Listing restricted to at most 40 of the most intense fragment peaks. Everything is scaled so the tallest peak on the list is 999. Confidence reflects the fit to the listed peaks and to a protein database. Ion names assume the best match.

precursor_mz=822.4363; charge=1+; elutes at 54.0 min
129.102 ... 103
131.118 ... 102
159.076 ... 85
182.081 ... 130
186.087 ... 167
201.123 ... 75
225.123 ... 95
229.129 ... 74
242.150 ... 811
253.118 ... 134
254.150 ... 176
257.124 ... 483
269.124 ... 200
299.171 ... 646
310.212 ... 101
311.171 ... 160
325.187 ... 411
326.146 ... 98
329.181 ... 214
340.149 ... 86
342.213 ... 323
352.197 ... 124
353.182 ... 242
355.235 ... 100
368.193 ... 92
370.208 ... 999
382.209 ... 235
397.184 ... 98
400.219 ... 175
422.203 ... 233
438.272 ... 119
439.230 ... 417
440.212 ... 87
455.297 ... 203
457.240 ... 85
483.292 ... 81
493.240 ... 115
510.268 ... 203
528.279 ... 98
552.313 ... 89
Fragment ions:
ion	m/z
b4	370.208
b2	242.150
b3	299.171
internal QGA	257.124
a4	342.213
b4-NH3	353.182
internal GALS	329.181
a5	455.297
y2	253.118
y1	182.081
b4-H2O	352.197
b6-H2O	552.313
y3	340.149
b5	483.292
Top hit: IQGALSAY
Assignment confidence: 98%
Calculated mass: 821.4283 Da
Cleavages seen: 6 of 7
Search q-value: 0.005
From protein: RNA polymerase-associated protein CTR9 homolog (CTR9, Q6PD62)
Position in protein: 427-434
Taxon: Homo sapiens
Order not fixed by the main ion series: I1-Q2

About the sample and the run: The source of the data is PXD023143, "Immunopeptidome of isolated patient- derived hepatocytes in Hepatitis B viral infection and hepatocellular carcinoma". Sample organism: Homo sapiens. The samples were not digested with a protease. The peptide ions were fragmented by HCD; the mass spectrometer was Orbitrap Fusion Lumos.